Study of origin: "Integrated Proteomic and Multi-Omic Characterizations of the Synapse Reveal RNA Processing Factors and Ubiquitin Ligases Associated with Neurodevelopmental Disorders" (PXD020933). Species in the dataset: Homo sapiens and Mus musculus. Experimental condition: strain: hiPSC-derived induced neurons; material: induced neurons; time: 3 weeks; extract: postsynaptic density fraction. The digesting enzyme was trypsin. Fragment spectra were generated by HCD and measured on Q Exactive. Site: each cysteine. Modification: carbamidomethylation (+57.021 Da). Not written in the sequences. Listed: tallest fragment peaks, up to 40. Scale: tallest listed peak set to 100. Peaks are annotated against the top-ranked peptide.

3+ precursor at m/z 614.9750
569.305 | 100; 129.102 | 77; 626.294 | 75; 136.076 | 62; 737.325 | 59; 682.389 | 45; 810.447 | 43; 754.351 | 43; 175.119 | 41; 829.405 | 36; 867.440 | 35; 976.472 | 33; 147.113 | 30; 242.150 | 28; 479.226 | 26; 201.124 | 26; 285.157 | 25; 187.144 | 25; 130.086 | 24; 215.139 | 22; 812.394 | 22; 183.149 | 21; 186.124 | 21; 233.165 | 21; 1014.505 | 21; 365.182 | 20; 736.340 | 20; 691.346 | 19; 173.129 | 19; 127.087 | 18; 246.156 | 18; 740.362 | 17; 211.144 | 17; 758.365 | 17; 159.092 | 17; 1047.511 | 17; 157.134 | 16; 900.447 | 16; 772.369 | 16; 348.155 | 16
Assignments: 129.10 y1-H2O, 130.09 y1-NH3, 147.11 y1, 159.09 imm. W, 242.15 int(LQ), 348.16 y2-NH3, 365.18 y2, 479.23 y3, 626.29 y4, 737.33 y5-NH3, 740.36 b7-H2O, 754.35 y5, 758.37 b7, 829.41 b8, 867.44 y6, 976.47 b9, 1014.51 y7
Assignment: AKLDENSAFLQFNW(diox)K (confidence 90%)
Modifications: dioxidation on W14
Formula: C84H123N21O26
Monoisotopic mass: 1841.8948 Da
Precursor mass error: +4.5 ppm
Cleavages seen: 8 of 14
Measured neutral mass: 1841.903 Da
Order taken from the database: A1-S7